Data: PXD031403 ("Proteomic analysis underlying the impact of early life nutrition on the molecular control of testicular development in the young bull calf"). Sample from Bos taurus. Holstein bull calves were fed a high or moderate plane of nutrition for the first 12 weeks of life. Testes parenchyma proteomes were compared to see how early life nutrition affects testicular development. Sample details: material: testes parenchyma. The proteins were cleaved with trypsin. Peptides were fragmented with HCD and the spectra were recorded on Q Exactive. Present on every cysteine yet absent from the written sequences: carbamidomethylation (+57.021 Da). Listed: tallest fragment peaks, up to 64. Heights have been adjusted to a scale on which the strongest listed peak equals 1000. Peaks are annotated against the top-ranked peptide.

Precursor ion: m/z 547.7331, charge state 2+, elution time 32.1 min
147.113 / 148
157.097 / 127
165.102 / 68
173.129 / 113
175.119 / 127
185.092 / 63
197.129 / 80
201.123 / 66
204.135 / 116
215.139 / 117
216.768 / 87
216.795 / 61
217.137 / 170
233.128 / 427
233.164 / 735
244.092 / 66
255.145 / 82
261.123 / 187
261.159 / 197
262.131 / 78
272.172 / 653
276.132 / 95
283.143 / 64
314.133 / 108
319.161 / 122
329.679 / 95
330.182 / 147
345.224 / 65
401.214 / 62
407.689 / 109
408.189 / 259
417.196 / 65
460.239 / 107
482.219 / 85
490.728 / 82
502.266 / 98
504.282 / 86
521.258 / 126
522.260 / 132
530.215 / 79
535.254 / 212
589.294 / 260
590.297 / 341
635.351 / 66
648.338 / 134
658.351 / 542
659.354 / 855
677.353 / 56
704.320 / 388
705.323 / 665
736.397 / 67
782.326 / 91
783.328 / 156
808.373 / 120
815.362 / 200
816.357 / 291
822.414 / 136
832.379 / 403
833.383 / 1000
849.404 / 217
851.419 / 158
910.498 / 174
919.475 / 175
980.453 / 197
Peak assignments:
ion	m/z
y_1	147.113
y_4	535.254
y_5	648.338
y_6	808.373
Ranked matches: {"DGNCIDCIK": "90%"}
Chemical formula: C42H71N13O17S2
Calculated mass: 1093.4532 Da
Share of listed intensity explained: 5%
Source protein: Translocase of outer mitochondrial membrane 34 (TOMM34, A0ABI0NLH2)
Location: 64-72
Measured neutral mass: 1093.452 Da